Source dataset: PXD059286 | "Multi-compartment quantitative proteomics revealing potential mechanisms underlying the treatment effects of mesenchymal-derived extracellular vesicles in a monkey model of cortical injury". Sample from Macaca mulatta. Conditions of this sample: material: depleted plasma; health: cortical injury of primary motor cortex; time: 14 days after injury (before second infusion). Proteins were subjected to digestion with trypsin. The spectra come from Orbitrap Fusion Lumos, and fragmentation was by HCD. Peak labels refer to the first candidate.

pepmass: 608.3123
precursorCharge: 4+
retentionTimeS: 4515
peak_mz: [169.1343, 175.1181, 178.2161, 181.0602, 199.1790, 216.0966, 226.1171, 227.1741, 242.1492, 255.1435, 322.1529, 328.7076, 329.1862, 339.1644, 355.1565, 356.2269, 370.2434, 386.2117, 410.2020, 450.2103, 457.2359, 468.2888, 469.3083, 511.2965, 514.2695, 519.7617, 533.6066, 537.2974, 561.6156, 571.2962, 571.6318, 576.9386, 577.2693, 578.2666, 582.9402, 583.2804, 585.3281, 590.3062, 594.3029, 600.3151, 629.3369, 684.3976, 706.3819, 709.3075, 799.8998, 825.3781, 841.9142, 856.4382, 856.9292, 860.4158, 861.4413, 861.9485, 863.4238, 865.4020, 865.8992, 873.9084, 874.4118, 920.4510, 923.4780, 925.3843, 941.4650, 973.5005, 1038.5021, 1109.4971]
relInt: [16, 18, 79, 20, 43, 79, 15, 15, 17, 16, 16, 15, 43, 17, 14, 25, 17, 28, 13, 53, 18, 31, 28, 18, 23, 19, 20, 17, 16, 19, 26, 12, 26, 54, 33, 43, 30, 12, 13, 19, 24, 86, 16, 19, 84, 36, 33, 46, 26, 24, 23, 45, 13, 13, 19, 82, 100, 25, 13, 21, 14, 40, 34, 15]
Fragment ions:
mz,ion
175.1181,y1 +R
322.1529,y2 +M(+15.99)
450.2103,y3 +Q
578.2666,y4 +Q
709.3075,y5 +M
355.1565,y5++
925.3843,y7 +TD
1109.4971,y9 +AL
825.3781,y13++
873.9084,y14++ +P
582.9402,y14+++
216.0966,b2 +SQ
329.1862,b3 +L
457.2359,b4 +Q
585.3281,b5 +K
684.3976,b6 +V
861.4413,b15++
386.2117,y3-CH4SO
514.2695,y4-CH4SO
841.9142,y14-CH4SO++
865.4020,y14-NH3++
356.2269,internal-QKV
370.2434,internal-LQK
469.3083,internal-LQKV
861.9485,b15++ isotope
865.8992,y14-NH3++ isotope
874.4118,y14++ isotope
Best hit: SQLQKVPPEWKALTDMQQM(+15.99)R, probability 99%
PTMs: oxidation on M19 | Molecular formula: C105H172N30O32S2 | Mass error: +0.2 ppm | Intensity explained: 51%